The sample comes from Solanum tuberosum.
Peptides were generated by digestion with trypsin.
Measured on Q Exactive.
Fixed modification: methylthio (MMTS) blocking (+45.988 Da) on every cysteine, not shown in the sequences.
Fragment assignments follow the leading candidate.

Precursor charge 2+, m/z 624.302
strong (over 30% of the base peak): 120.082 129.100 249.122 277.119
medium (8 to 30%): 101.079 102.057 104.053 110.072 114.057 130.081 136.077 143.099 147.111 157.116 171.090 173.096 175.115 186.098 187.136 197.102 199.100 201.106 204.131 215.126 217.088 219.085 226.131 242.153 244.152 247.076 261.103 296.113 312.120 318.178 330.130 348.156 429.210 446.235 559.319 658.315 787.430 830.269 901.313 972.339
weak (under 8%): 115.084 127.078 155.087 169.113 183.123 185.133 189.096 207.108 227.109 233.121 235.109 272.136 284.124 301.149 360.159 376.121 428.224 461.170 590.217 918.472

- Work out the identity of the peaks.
  147.111 = y1, 204.131 = y2, 318.178 = y3, 446.235 = y4, 559.319 = y5, 787.430 = y7, 918.472 = y8, 114.057 = b1, 330.130 = b3, 461.170 = b4, 590.217 = b5, 301.149 = y3-NH3, 428.224 = y4-H2O, 429.210 = y4-NH3, 312.120 = b3-H2O, 360.159 = internal MEV, 104.053 = imm M

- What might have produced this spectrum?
  1) [+42.0106]-ATDMEVLQNGK [firm]

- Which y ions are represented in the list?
  y1, y2, y3, y4, y5, y7 and y8.